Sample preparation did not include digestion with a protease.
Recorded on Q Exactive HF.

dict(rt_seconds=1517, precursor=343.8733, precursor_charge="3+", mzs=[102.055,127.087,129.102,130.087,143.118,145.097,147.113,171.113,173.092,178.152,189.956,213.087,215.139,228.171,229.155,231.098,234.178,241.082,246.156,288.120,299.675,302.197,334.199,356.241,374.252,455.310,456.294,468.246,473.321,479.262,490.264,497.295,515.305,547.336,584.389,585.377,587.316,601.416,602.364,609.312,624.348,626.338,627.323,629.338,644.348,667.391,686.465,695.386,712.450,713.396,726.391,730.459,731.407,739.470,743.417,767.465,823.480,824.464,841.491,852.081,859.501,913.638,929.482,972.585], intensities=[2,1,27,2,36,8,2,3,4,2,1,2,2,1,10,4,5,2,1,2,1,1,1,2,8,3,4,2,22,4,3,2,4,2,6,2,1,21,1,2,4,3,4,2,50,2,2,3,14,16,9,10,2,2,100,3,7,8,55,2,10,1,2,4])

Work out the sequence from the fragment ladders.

The precursor is at m/z 343.8733, its charge is 3+, and its neutral mass is 1028.598 Da.

y ions read from the C-terminal end; the starting point is water plus a proton (19.018):
y1 147.113: +128.095 = K
y3 374.252: +227.139 = a gap that could be A + R, or L/I + N, or Q + V
y4 473.321: +99.069 = V
y5 601.416: +128.095 = K
y6 730.459: +129.043 = E
y7 859.501: +129.042 = E
y8 972.585: +113.084 = L/I
Remaining mass between the last y ion and MH+: 57.02 = G

What the steps support is GLEEKV{227.139}K; they leave the rest open. Leu and Ile weigh the same, so both are written L.

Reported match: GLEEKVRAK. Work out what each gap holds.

RA weighs 227.138, for the gap of 227.139.
Whole peptide: calculated 1028.598 Da, measured 1028.598.

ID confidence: near certain
Assigned peaks: 841.491 [y7-H2O], 143.118 [a2], 129.102 [y1-H2O], 473.321 [y4], 601.416 [y5], 712.450 [y6-H2O], 859.501 [y7], 730.459 [y6], 374.252 [y3], 584.389 [y5-NH3], 515.305 [p++], 456.294 [y4-NH3], 972.585 [y8], 171.113 [b2], 455.310 [y4-H2O], 102.055 [Imm-E], 147.113 [y1], 130.087 [y1-NH3], 356.241 [y3-H2O]